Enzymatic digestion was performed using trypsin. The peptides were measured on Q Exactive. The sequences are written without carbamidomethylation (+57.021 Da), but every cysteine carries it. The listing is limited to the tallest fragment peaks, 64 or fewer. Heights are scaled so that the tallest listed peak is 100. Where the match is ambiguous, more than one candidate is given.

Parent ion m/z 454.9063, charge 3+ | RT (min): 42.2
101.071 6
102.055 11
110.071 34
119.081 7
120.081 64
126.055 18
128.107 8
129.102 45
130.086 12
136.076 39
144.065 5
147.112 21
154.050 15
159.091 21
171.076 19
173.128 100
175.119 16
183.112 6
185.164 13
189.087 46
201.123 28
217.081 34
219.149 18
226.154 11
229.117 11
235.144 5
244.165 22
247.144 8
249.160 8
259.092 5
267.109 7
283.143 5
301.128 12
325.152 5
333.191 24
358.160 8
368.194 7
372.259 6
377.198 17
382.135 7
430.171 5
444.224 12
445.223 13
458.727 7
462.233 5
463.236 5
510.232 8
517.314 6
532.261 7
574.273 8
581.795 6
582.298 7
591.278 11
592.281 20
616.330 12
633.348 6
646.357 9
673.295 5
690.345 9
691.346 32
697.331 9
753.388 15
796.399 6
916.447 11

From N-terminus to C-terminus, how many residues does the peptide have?
Length: 11 residues.

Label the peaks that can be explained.
y1 147.112; y2 244.165; y3 372.259; y5 616.330; y6 753.388; y6^2 377.198; y7 916.447; y7^2 458.727; y8^2 532.261; y9^2 581.795; b2 201.123; y1-H2O 129.102; y1-NH3 130.086; y2-H2O 226.154; y4-H2O^2 235.144; y6-H2O^2 368.194; b2-H2O 183.112; a2 173.128; internal-VF-CO 219.149; internal-VF 247.144; internal-HE 267.109; internal-YH 301.128; internal-HED 382.135; internal-YHE 430.171; internal-HEDK 510.232; imm. E 102.055; imm. H 110.071; imm. F 120.081; imm. Y 136.076; y9^2 13C 582.298

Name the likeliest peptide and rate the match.
SLVFYHEDKPK (firm)

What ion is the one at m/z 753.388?
m/z 753.388 corresponds to y6, i.e. the last 6 residues (HEDKPK), charge 1+.

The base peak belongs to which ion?
The ion a2 accounts for m/z 173.128: the first 2 residues (SL), charge 1+, minus CO.

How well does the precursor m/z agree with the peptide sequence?
Theoretical m/z 454.9066; mass error -0.6 ppm.

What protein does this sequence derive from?
DOCK1 (MEDL_5182, A0A8S3Q4U3), residues 494 to 504.